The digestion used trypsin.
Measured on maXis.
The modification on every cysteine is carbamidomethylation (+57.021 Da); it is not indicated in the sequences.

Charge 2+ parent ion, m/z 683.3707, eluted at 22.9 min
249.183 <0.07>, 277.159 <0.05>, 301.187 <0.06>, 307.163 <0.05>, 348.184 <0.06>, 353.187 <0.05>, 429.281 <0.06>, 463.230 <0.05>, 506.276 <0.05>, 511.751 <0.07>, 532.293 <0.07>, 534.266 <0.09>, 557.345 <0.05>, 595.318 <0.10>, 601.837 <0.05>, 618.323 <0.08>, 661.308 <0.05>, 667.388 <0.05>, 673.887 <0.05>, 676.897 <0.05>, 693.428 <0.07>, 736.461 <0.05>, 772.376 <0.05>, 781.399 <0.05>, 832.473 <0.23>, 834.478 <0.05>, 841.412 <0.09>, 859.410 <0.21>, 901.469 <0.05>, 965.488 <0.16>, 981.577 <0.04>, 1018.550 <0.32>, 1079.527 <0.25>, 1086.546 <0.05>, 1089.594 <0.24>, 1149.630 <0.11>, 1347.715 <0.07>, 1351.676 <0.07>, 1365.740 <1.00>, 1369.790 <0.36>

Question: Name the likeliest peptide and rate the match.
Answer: YLAWFQQKPGK (confidence 99%)

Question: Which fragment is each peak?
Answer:
| m/z | ion |
|---|---|
| 301.187 | y3 +PGK |
| 429.281 | y4 +K |
| 557.345 | y5 +Q |
| 832.473 | y7 +FQ |
| 1018.550 | y8 +W |
| 1089.594 | y9 +A |
| 601.837 | y10^2 +L |
| 277.159 | b2 +YL |
| 534.266 | b4 +AW |
| 506.276 | a4 |
| 1365.740 | parent |
| 532.293 | int(FQQK) |